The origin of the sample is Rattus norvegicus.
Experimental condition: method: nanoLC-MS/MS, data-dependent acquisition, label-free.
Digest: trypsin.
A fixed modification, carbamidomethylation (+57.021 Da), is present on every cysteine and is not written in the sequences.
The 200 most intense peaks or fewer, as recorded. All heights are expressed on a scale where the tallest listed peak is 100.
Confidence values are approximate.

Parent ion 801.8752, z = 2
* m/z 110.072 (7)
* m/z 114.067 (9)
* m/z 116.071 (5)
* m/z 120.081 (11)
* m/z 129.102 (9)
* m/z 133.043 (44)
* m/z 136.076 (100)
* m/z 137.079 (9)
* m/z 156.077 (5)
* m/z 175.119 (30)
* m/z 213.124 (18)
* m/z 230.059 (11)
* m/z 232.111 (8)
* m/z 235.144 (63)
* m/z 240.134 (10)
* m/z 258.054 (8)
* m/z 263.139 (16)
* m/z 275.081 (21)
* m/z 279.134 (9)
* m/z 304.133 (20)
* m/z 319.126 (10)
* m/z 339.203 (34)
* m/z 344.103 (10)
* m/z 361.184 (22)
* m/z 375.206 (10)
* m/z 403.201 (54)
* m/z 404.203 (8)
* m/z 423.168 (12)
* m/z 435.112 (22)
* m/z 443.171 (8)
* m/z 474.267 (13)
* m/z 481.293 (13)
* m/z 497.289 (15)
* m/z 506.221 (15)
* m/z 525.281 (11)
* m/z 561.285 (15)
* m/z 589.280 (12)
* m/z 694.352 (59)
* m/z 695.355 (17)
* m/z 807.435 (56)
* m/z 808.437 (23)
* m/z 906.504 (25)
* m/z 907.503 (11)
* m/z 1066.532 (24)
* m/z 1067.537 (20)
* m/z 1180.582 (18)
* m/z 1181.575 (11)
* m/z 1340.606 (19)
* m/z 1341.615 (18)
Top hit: YVCNCVIGYIGER
How sure: 0.99
Modifications: only the fixed ones | Formula: C69H107N19O21S2 | Theoretical neutral mass: 1601.7330 Da | Intensity explained: 66% | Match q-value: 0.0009 | Protein: Pro-epidermal growth factor (Egf, P07522) | Protein positions: 1002-1014
Peaks accounted for:
| m/z | ion |
|---|---|
| 175.12 | y1 |
| 361.18 | y3 |
| 474.27 | y4 |
| 694.35 | y6 |
| 807.44 | y7 |
| 906.50 | y8 |
| 1066.53 | y9 |
| 1180.58 | y10 |
| 1340.61 | y11 |
| 263.14 | b2 |
| 423.17 | b3 |
| 235.14 | a2 |
| 275.08 | CN internal |
| 435.11 | CNC internal |
| 133.04 | imm(C(cam)) |
| 136.08 | imm(Y) |
| 137.08 | imm(Y) isotope |
| 695.36 | y6 isotope |
| 808.44 | y7 isotope |
| 907.50 | y8 isotope |
| 1067.54 | y9 isotope |
| 1181.58 | y10 isotope |
| 1341.62 | y11 isotope |